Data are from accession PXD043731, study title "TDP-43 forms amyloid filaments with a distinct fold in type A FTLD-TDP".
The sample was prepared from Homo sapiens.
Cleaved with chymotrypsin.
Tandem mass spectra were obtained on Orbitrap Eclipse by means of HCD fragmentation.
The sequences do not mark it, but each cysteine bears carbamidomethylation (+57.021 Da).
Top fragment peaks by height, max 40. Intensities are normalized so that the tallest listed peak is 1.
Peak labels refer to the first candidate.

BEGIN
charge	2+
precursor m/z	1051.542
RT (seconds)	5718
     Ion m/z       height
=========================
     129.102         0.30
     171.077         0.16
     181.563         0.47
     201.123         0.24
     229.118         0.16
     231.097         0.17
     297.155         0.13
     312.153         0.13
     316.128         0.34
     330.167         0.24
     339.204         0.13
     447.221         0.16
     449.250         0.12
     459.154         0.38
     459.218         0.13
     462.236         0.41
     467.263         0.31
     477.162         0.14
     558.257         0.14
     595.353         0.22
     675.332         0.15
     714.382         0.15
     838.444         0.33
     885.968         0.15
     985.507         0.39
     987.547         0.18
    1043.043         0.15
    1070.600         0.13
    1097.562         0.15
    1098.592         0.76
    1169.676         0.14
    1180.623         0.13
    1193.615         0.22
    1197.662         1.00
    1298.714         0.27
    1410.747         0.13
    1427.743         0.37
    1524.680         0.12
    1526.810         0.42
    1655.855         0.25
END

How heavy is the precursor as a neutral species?
M = (m/z − 1.00728) × 2 = 2101.069 Da.

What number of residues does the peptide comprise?
It has 20 residues.

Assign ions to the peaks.
201.123 y2-H2O
229.118 EV internal
231.097 TE internal
312.153 VTE-H2O internal
316.128 NGGS internal
330.167 VTE internal
339.204 b3
447.221 y5
449.250 b4-H2O
467.263 b4
558.257 y6-H2O
595.353 b5
675.332 y7
714.382 b13++
838.444 b8
985.507 b9
1043.043 precursor-NH3++
1070.600 a10
1098.592 b10
1169.676 a11
1180.623 b11-NH3
1197.662 b11
1298.714 b12
1410.747 b13-NH3
1427.743 b13
1526.810 b14
1655.855 b15

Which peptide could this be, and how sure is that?
  (pyro)-QVKQKGADFLVTEVENGGSL (prob. 99%)

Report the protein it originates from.
Pyruvate kinase PKM (PKM, P14618), residues 184 to 203.

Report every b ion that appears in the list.
b3, b4, b5, b8, b9, b10, b11, b12, b13, b14 and b15.